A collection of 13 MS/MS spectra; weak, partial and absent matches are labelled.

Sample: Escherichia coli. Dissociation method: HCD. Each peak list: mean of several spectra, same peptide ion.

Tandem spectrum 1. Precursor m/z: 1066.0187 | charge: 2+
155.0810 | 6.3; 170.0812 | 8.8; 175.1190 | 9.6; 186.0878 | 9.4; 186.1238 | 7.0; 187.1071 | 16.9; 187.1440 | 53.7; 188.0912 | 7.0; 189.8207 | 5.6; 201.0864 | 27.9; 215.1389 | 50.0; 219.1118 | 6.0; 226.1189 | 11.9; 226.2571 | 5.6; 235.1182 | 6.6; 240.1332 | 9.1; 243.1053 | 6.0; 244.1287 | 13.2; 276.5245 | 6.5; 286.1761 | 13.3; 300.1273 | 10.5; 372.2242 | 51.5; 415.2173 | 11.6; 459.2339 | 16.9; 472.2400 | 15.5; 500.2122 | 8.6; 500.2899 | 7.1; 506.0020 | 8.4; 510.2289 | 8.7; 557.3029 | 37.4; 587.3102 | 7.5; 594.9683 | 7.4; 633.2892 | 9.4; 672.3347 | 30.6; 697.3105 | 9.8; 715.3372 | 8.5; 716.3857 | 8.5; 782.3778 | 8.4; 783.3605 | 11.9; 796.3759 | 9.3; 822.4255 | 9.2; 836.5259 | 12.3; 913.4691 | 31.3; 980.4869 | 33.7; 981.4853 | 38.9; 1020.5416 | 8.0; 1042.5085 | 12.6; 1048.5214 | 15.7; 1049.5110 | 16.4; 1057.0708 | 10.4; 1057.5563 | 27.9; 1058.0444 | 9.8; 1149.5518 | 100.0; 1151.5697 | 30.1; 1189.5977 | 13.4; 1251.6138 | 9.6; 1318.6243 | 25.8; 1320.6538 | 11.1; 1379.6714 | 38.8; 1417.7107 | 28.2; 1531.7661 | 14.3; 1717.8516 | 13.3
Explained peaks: 187.1071 y2 | 244.1287 y3 | 372.2242 y4 | 500.2899 y5 | 557.3029 y6 | 672.3347 y7 | 913.4691 y9 | 1042.5085 y10 | 1189.5977 y11 | 1318.6243 y12 | 1417.7107 y13 | 215.1389 b2 | 286.1761 b3 | 415.2173 b4 | 472.2400 b5 | 226.1189 y3-H2O | 782.3778 y8-H2O | 783.3605 y8-NH3 | 697.3105 b7-NH3 | 796.3759 b8-NH3 | 187.1440 a2 | 155.0810 int(GP) | 186.0878 int(GQ) | 186.1238 int(KG) | 201.0864 int(AE) | 243.1053 int(QN) | 300.1273 int(GQN)
Hits:
* TLAEGQNVEFEIQDGQKGPA: 99%
Modified residues: none

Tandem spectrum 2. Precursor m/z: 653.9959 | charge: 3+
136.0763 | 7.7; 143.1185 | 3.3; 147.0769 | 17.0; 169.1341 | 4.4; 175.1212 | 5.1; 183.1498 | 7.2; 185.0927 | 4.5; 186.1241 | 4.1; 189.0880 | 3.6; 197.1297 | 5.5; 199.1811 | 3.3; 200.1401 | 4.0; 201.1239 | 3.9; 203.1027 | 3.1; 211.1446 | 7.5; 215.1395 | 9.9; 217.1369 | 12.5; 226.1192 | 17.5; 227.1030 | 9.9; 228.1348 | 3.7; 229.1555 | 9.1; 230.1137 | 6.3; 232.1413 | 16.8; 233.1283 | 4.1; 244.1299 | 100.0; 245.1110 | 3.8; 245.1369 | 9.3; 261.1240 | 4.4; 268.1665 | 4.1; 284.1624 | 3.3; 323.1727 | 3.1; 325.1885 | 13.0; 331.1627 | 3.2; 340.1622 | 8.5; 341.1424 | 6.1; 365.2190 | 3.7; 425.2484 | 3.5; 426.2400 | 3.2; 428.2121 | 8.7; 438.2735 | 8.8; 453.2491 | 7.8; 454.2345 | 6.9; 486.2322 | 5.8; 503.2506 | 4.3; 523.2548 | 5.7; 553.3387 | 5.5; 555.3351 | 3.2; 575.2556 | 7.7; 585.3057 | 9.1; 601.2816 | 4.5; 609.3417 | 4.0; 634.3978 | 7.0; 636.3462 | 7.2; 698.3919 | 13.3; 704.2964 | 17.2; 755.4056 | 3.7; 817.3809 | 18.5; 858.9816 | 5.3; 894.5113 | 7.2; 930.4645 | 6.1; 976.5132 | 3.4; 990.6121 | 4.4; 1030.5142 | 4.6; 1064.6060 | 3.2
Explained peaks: 175.1212 y1 | 232.1413 y2 | 575.2556 y5 | 704.2964 y6 | 817.3809 y7 | 930.4645 y8 | 189.0880 b2 | 503.2506 b5 | 1030.5142 b11
Hits:
* STSNILSAANALIENNN[Deamidated]GR: 80%

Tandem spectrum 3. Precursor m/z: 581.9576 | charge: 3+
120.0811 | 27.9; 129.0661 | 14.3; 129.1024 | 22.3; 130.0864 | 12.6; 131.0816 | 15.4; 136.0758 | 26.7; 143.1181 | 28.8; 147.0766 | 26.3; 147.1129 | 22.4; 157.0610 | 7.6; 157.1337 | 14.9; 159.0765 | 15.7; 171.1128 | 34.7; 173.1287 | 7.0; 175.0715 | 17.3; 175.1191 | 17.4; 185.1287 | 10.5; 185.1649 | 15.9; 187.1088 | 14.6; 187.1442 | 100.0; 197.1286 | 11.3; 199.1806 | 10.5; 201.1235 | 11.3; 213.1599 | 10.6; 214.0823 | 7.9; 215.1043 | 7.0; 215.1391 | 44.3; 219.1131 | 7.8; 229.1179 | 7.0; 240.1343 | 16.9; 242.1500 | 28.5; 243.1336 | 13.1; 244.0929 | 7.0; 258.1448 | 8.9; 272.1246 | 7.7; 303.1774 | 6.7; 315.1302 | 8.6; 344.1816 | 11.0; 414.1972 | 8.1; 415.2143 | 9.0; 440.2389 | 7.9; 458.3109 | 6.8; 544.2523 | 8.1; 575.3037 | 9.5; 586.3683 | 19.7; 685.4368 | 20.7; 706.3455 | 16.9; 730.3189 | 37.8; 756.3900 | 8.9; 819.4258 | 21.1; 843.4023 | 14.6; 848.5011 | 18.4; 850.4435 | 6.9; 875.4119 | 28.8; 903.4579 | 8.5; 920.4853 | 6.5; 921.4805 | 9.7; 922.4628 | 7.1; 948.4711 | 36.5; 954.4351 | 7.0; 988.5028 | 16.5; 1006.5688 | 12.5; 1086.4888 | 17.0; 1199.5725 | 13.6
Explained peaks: 147.1129 y1 | 415.2143 y3 | 544.2523 y4 | 730.3189 y6 | 843.4023 y7 | 1086.4888 y9 | 1199.5725 y10 | 175.0715 b2 | 129.1024 y1-H2O | 130.0864 y1-NH3 | 954.4351 y8-NH3 | 157.0610 b2-H2O | 214.0823 b3-H2O | 315.1302 b4-H2O | 414.1972 b5-H2O | 147.0766 a2 | 240.1343 int(GTV-H2O) | 258.1448 int(GTV)
Hits:
* SSGTVILDQLGEEHMK: 99%
Modified residues: none

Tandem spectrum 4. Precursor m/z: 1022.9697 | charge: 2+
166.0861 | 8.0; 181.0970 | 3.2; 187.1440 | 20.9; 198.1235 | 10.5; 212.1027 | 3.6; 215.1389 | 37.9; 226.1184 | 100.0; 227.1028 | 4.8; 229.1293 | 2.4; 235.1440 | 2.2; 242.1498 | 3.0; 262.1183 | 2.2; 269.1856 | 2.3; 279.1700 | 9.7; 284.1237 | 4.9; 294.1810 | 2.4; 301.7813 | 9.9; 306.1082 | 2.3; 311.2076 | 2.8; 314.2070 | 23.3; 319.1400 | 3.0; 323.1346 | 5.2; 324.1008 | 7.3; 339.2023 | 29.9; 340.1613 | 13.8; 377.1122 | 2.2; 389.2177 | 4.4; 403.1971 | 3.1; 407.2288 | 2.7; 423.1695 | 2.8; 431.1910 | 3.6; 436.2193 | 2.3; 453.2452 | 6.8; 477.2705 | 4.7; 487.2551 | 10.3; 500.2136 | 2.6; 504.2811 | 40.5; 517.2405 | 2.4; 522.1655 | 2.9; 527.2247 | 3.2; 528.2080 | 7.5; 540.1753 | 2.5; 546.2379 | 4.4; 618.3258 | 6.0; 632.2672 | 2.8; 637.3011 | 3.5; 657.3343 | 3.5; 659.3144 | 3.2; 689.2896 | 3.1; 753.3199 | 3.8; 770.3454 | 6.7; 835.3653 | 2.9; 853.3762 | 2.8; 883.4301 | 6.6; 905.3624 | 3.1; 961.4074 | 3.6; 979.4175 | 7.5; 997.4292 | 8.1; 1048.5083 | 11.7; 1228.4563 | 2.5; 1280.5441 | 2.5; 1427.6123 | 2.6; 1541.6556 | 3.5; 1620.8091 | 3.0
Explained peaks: 166.0861 y1 | 279.1700 y2 | 407.2288 y3 | 504.2811 y4 | 618.3258 y5 | 1048.5083 y9 | 215.1389 b2 | 314.2070 b3 | 477.2705 b4 | 637.3011 b5 | 853.3762 b7 | 997.4292 b9 | 1280.5441 b12 | 1427.6123 b13 | 1541.6556 b14 | 389.2177 y3-H2O | 487.2551 y4-NH3 | 835.3653 b7-H2O | 979.4175 b9-H2O | 187.1440 a2 | 198.1235 int(PQ-CO) | 212.1027 int(NP) | 226.1184 int(PQ) | 227.1028 int(PE) | 242.1498 int(QL) | 262.1183 int(FN) | 284.1237 int(PEG) | 319.1400 int(GFN) | 324.1008 int(YC[Carbamidomethyl]) | 339.2023 int(PQL) | 340.1613 int(NPQ) | 377.1122 int(C[Carbamidomethyl]SE) | 423.1695 int(VYC[Carbamidomethyl]) | 431.1910 int(PEGF) | 453.2452 int(NPQL) | 540.1753 int(YC[Carbamidomethyl]SE)
Hits:
* TLVYC[Carbamidomethyl]SEGSPEGFNPQLF: 99%
Modified residues: carbamidomethylation on C5

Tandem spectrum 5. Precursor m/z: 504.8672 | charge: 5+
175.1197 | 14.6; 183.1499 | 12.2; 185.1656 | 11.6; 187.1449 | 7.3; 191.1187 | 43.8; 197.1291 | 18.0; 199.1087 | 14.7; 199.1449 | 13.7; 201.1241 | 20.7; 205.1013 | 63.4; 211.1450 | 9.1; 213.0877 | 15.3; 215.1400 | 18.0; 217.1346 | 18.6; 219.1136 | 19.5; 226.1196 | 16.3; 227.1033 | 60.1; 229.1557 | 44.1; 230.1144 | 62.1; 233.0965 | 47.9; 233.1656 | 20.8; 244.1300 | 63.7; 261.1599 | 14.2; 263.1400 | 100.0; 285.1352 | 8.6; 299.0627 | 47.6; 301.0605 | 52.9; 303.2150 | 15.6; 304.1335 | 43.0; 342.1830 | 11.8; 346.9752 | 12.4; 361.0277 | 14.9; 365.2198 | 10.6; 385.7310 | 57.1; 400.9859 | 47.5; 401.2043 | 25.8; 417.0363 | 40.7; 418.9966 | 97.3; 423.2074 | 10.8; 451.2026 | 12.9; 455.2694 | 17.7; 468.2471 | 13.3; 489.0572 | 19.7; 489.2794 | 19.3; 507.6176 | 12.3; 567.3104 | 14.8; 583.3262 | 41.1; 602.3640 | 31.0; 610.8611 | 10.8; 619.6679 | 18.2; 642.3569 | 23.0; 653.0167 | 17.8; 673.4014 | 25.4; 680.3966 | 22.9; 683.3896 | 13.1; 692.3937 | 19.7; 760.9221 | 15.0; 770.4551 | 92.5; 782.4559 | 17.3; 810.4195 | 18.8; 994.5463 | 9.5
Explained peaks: 303.2150 y2 | 489.2794 y4 | 602.3640 y5 | 673.4014 y6 | 770.4551 y7 | 385.7310 y7²⁺ | 994.5463 y9 | 610.8611 y11²⁺ | 692.3937 y12²⁺ | 760.9221 y13²⁺ | 507.6176 y13³⁺ | 653.0167 y17³⁺ | 233.0965 b2 | 304.1335 b3 | 451.2026 b4 | 683.3896 y12-H2O²⁺ | 205.1013 a2 | 423.2074 a4 | 468.2471 int(PAIAD)
Hits:
* TMAFLTSTFHYLLSHPAIADRK: 99%
Modified residues: none

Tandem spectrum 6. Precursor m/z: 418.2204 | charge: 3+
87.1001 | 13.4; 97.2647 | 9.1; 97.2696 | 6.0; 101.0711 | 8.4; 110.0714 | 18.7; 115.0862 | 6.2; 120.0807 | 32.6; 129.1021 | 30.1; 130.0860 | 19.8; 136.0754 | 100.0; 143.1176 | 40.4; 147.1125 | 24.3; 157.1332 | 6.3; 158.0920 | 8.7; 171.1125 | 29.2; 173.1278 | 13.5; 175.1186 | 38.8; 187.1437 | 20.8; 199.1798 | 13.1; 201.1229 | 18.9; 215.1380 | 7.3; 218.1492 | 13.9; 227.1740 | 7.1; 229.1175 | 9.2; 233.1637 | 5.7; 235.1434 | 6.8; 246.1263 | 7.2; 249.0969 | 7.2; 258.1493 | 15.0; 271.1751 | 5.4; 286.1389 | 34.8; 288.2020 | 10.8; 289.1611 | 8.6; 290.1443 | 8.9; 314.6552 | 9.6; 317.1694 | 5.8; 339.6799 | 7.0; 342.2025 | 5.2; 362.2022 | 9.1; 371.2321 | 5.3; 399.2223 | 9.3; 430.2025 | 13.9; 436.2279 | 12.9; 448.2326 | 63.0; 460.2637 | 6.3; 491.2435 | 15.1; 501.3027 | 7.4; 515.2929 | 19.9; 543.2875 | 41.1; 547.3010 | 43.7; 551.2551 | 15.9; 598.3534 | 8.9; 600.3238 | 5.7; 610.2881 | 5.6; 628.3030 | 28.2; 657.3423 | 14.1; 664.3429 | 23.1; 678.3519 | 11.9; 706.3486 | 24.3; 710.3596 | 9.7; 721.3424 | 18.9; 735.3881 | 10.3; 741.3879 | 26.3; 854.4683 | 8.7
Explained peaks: 175.1186 y1 | 288.2020 y2 | 448.2326 y3 | 547.3010 y4 | 710.3596 y5 | 430.2025 b4 | 543.2875 b5 | 706.3486 b6 | 158.0920 y1-NH3 | 271.1751 y2-NH3 | 515.2929 a5 | 678.3519 a6 | 286.1389 int(DGL) | 136.0754 imm Y
Hits:
* TRDGLYVC[Carbamidomethyl]LR: 99%
Modified residues: carbamidomethylation on C8

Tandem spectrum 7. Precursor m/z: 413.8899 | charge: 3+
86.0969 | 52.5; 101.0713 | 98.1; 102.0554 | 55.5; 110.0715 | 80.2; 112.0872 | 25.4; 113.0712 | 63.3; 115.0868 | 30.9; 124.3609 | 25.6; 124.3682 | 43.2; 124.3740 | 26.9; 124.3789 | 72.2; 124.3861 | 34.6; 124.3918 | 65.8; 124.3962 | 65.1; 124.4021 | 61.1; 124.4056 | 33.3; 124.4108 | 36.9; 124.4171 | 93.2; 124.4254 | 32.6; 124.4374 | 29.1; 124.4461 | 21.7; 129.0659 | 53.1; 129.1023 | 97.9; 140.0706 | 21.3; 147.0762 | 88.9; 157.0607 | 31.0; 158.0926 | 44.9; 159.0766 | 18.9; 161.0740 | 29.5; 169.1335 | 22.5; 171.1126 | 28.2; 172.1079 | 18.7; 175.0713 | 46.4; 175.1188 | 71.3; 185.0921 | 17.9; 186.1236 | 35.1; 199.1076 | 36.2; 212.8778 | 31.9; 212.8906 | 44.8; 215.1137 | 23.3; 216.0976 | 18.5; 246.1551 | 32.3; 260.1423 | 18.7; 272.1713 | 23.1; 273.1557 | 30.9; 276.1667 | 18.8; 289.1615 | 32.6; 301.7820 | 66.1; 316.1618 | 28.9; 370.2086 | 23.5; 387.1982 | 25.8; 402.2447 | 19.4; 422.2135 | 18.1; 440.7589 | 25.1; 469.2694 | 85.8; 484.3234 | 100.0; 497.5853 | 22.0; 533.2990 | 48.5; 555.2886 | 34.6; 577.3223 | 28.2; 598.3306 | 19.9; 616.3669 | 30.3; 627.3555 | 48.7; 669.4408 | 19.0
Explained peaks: 175.1188 y1 | 289.1615 y3 | 402.2447 y4 | 627.3555 y6 | 440.7589 y8²⁺ | 469.2694 y9²⁺ | 533.2990 y10²⁺ | 175.0713 b2 | 158.0926 y1-NH3 | 215.1137 y2-NH3 | 157.0607 b2-H2O | 147.0762 a2 | 86.0969 imm L/I | 101.0713 imm Q | 112.0872 imm R-NH3
Hits:
* SSQGPRPQLGGR: 99%
Modified residues: none

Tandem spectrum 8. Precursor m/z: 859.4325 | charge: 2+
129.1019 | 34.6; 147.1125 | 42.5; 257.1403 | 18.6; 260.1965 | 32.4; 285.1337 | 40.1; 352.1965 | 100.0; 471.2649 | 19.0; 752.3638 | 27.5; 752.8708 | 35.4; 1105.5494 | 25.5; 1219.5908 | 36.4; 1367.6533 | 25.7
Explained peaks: 147.1125 y1 | 260.1965 y2 | 1105.5494 y10 | 1219.5908 y11 | 752.3638 y13²⁺ | 352.1965 b3 | 129.1019 y1-H2O | 257.1403 int(HF-CO) | 285.1337 int(HF) | 752.8708 y13²⁺ iso1
Hits:
* TLHFNGEQSMIEALK: 90%
Modified residues: none

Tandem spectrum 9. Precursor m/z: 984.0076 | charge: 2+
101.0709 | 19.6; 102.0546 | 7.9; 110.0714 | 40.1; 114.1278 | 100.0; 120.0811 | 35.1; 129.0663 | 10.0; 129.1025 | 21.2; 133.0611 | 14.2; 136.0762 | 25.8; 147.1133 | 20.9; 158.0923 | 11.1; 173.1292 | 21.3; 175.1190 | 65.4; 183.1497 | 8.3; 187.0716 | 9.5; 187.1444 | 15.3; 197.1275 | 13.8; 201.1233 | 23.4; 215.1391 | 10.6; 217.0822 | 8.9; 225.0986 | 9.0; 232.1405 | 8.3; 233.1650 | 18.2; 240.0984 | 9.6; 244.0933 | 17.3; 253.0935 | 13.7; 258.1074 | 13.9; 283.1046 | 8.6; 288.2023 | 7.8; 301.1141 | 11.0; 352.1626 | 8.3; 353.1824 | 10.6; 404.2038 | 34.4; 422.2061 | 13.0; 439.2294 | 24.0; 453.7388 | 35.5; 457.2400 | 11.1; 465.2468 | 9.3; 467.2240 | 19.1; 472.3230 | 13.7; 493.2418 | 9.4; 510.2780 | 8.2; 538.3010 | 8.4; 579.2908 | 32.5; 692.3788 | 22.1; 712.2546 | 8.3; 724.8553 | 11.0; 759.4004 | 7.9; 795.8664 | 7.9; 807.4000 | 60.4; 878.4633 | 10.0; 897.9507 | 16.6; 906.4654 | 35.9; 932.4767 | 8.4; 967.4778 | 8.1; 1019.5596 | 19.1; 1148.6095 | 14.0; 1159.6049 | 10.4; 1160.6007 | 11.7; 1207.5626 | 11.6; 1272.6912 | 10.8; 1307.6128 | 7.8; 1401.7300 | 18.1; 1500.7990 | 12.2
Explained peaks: 175.1190 y1 | 232.1405 y2 | 759.4004 y7 | 1159.6049 y11 | 1272.6912 y12 | 1401.7300 y13 | 1500.7990 y14 | 215.1391 b2 | 467.2240 b4 | 158.0923 y1-NH3 | 457.2400 y4-NH3 | 197.1275 b2-H2O | 187.1444 a2 | 439.2294 a4 | 352.1626 int(DHV) | 465.2468 int(IDHV) | 102.0546 imm E | 110.0714 imm H | 1160.6007 y11 iso1
Hits:
* TIDHVEITVAEEVGIEGR: 90%
Modified residues: none

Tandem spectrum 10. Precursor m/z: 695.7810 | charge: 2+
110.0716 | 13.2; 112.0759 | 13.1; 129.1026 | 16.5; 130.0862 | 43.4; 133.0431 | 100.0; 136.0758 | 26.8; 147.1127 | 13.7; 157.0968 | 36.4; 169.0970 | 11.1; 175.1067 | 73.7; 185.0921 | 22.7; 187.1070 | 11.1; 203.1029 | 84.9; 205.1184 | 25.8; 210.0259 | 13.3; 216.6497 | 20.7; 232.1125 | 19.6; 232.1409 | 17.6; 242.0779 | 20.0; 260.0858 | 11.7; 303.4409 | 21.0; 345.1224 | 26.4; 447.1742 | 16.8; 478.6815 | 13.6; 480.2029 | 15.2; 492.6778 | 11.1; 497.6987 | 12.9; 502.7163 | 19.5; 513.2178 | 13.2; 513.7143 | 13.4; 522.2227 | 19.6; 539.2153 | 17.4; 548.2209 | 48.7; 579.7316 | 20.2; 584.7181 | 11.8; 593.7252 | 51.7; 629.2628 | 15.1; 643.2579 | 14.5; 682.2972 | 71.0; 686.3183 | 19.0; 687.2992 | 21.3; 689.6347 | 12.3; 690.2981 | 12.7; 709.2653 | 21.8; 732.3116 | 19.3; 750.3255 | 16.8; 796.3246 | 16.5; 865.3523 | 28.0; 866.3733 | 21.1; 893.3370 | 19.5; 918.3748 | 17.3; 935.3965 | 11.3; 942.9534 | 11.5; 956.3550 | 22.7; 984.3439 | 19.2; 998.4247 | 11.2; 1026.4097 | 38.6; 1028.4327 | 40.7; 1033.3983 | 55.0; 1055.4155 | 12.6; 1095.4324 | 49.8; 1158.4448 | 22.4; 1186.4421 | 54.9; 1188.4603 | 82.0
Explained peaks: 205.1184 y2 | 709.2653 y6 | 1028.4327 y8 | 1188.4603 y9 | 203.1029 b2 | 682.2972 b5 | 866.3733 b7 | 1026.4097 b8 | 513.7143 b8²⁺ | 1186.4421 b9 | 593.7252 b9²⁺ | 643.2579 b10²⁺ | 187.1070 y2-H2O | 185.0921 b2-H2O | 345.1224 b3-H2O | 584.7181 b9-H2O²⁺ | 175.1067 a2 | 998.4247 a8 | 1158.4448 a9 | 480.2029 int(C[Carbamidomethyl]YR) | 133.0431 imm C(cam) | 136.0758 imm Y
Hits:
* TTC[Carbamidomethyl]YRPSC[Carbamidomethyl]C[Carbamidomethyl]VS: 99%
Modified residues: carbamidomethylation on C3, carbamidomethylation on C8 and carbamidomethylation on C9

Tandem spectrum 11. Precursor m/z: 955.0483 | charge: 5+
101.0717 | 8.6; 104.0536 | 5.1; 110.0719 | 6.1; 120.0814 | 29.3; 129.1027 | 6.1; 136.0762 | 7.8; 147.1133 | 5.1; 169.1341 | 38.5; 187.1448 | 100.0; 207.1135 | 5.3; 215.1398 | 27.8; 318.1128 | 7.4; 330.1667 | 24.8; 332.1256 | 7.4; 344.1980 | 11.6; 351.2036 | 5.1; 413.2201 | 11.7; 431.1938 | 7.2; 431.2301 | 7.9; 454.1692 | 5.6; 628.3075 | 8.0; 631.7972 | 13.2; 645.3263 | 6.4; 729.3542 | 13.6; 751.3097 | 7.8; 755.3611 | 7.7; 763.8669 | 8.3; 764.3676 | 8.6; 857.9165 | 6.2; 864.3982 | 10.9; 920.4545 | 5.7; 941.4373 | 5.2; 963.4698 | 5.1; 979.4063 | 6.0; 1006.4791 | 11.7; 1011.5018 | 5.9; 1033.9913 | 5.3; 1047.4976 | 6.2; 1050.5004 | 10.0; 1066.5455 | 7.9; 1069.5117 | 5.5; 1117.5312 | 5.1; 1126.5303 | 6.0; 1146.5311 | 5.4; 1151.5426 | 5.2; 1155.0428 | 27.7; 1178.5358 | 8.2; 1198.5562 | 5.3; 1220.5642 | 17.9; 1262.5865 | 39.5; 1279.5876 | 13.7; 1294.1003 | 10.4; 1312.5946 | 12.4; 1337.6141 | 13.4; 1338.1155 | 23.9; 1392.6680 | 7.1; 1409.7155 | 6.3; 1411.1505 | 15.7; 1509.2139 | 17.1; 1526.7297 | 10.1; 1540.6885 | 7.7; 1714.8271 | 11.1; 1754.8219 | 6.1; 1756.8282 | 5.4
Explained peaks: 147.1133 y1 | 628.3075 y5 | 729.3542 y6 | 1262.5865 y10 | 631.7972 y10²⁺ | 1714.8271 y14 | 857.9165 y14²⁺ | 1033.9913 y17²⁺ | 1069.5117 y18²⁺ | 1126.5303 y19²⁺ | 1155.0428 y20²⁺ | 1220.5642 y21²⁺ | 1294.1003 y22²⁺ | 1337.6141 y23²⁺ | 1411.1505 y24²⁺ | 1509.2139 y26²⁺ | 1006.4791 y26³⁺ | 215.1398 b2 | 330.1667 b3 | 1526.7297 b14 | 763.8669 b14²⁺ | 1754.8219 b16 | 129.1027 y1-H2O | 1117.5312 y19-H2O²⁺ | 1146.5311 y20-NH3²⁺ | 645.3263 b6-H2O | 755.3611 b14-NH3²⁺ | 187.1448 a2 | 344.1980 int(PVF) | 431.2301 int(PVFS) | 101.0717 imm Q | 104.0536 imm M | 110.0719 imm H | 120.0814 imm F | 136.0762 imm Y | 764.3676 b14²⁺ iso1 | 1338.1155 y23²⁺ iso1
Hits:
* TIDFSVLAQQHGDNPMPVFSFMGNASQHPQQVPC[Carbamidomethyl]YITHTNEK: 90%
Modified residues: carbamidomethylation on C34

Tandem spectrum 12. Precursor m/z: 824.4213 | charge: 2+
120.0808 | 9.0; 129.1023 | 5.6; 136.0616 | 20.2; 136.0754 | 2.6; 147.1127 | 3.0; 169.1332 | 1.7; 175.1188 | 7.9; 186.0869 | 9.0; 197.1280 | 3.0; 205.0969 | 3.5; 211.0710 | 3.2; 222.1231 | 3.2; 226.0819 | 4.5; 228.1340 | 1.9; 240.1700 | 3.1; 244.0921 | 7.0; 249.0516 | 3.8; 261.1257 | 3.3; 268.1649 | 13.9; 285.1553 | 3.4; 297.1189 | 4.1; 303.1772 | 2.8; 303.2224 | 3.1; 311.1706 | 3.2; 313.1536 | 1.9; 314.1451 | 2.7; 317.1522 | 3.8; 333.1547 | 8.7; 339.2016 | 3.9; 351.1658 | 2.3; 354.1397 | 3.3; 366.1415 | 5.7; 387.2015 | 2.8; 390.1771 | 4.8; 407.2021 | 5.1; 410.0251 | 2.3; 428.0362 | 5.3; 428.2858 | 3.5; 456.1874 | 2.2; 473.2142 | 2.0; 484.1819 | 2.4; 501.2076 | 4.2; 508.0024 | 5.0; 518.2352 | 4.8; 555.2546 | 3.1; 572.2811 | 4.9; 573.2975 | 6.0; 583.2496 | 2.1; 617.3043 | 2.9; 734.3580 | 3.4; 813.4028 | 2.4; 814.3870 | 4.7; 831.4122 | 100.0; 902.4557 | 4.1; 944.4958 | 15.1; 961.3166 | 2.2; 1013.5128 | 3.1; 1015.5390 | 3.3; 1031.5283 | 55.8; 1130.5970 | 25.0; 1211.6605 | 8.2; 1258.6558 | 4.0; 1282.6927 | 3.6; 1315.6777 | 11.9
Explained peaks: 147.1127 y1 | 573.2975 y7 | 902.4557 y10 | 1015.5390 y11 | 1211.6605 y13 | 1282.6927 y14 | 366.1415 b3 | 129.1023 y1-H2O | 268.1649 b3-H3PO4 | 339.2016 b4-H3PO4
Hits:
* T[Phospho]AIAPVITIDGPSGAGK: 90%
Modified residues: phosphorylation on T1

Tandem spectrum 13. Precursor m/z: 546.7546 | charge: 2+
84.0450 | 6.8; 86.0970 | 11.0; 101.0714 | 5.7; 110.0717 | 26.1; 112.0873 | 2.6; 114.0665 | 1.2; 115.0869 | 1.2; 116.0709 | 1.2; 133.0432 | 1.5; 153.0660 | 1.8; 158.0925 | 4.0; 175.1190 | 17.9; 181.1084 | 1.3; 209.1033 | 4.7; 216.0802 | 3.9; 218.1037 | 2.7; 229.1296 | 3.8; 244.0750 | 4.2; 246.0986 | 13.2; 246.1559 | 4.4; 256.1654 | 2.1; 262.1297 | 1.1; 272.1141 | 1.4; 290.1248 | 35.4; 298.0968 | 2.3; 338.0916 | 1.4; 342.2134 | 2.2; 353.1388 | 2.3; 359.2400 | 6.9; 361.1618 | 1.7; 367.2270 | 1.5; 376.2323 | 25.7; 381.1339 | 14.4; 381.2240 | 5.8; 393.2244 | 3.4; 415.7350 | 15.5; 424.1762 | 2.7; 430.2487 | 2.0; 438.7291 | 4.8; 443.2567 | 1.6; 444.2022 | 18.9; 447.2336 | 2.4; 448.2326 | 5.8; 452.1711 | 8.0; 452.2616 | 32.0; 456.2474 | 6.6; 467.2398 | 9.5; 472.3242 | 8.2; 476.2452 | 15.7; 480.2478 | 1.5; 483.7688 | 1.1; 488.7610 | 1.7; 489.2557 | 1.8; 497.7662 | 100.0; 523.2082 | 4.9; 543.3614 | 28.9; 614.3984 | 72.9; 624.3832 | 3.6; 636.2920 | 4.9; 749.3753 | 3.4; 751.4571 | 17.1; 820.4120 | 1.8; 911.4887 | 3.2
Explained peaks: 175.1190 y1 | 246.1559 y2 | 359.2400 y3 | 472.3242 y4 | 543.3614 y5 | 614.3984 y6 | 751.4571 y7 | 376.2323 y7²⁺ | 911.4887 y8 | 456.2474 y8²⁺ | 424.1762 b7²⁺ | 158.0925 y1-NH3 | 229.1296 y2-NH3 | 342.2134 y3-NH3 | 244.0750 b2-H3PO4 | 381.1339 b3-H3PO4 | 452.1711 b4-H3PO4 | 523.2082 b5-H3PO4 | 636.2920 b6-H3PO4 | 749.3753 b7-H3PO4 | 820.4120 b8-H3PO4 | 497.7662 parent-H3PO4²⁺ | 181.1084 int(HA-CO) | 209.1033 int(HA) | 256.1654 int(AAI) | 298.0968 int(C[Carbamidomethyl]H) | 393.2244 int(HAAI) | 86.0970 imm L/I | 110.0717 imm H | 112.0873 imm R-NH3 | 133.0432 imm C(cam)
Hits:
* T[Phospho]C[Carbamidomethyl]HAAIIAR: 99%
Modified residues: phosphorylation on T1 and carbamidomethylation on C2